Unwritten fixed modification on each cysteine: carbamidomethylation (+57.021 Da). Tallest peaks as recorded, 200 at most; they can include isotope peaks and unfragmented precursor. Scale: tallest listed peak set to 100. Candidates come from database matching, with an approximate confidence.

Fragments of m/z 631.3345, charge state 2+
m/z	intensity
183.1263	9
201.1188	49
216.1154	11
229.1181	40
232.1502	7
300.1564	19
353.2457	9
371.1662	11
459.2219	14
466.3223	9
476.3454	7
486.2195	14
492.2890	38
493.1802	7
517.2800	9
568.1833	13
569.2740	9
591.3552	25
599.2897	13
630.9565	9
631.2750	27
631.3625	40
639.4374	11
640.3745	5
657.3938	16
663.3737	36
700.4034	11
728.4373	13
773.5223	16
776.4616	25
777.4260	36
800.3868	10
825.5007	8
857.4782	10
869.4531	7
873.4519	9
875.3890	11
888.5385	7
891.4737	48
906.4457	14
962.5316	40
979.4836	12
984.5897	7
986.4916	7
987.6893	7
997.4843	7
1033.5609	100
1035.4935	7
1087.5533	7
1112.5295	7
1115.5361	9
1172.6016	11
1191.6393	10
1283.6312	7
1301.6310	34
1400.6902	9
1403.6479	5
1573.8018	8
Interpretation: DIAADLFEIVR (0.90)
Precursor error: -13.4 ppm
Explained intensity: 43%
Precursor neutral mass: 1260.654 Da
Peaks accounted for: 1033.5609 -> y9, 201.1188 -> a2, 891.4737 -> y7, 229.1181 -> b2, 962.5316 -> y8, 663.3737 -> y5, 776.4616 -> y6, 300.1564 -> b3, 486.2195 -> b5, 599.2897 -> b6, 875.3890 -> b8, 517.2800 -> y9++, 873.4519 -> y7-H2O, 1087.5533 -> b10

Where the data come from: Sample species: Klebsiella pneumoniae subsp. pneumoniae KP5-1. Shotgun proteomics of clinical Klebsiella pneumoniae isolates, comparing isolates that produce extended-spectrum beta-lactamase (ESBL) with non-producers. Digestion was done with trypsin. Recorded on TripleTOF 5600.